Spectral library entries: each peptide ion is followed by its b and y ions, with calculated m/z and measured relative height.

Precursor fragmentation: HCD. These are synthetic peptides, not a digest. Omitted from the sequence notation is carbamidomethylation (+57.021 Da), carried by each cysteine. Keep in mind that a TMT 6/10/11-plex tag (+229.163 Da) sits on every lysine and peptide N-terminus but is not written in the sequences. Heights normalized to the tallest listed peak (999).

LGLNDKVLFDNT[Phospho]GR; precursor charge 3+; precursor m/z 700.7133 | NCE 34
1) 175.12 : 280 (y1)
2) 232.14 : 539 (y2)
3) 343.25 : 280 (b1)
4) 400.28 : 70 (b2)
5) 513.36 : 50 (b3)
6) 527.20 : 50 (y4)
7) 550.35 : 260 (b6^2)
8) 599.88 : 380 (b7^2)
9) 627.40 : 50 (b4)
10) 656.42 : 400 (b8^2)
11) 679.86 : 60 (y9^2)
12) 729.96 : 180 (b9^2)
13) 742.43 : 490 (b5)
14) 787.47 : 999 (b10^2)
15) 844.49 : 230 (b11^2)

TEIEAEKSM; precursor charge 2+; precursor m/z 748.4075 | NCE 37
1) 331.22 : 310 (b1)
2) 460.26 : 999 (b2)
3) 573.34 : 420 (b3)
4) 594.35 : 450 (y3)
5) 630.37 : 220 (b7^2)
6) 673.88 : 140 (b8^2)
7) 702.39 : 879 (b4)
8) 723.39 : 230 (y4)
9) 773.42 : 470 (b5)
10) 794.43 : 480 (y5)
11) 902.47 : 579 (b6)
12) 923.47 : 370 (y6)
13) 1036.55 : 280 (y7)
14) 1165.60 : 250 (y8)

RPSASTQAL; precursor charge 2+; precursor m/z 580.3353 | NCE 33
1) 132.10 : 90 (y1)
2) 203.14 : 130 (y2)
3) 364.72 : 40 (b5^2)
4) 386.27 : 80 (b1)
5) 415.24 : 110 (b6^2)
6) 479.27 : 999 (b7^2)
7) 514.79 : 799 (b8^2)
8) 641.39 : 20 (b4)
9) 728.43 : 30 (b5)
10) 774.40 : 30 (y8)
11) 829.47 : 80 (b6)
12) 957.53 : 150 (b7)
13) 1028.57 : 50 (b8)

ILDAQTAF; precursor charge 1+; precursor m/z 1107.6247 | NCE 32
1) 343.25 : 400 (b1)
2) 456.34 : 260 (b2)
3) 571.37 : 999 (b3)
4) 642.40 : 360 (b4)
5) 770.46 : 509 (b5)
6) 871.51 : 270 (b6)
7) 942.55 : 160 (b7)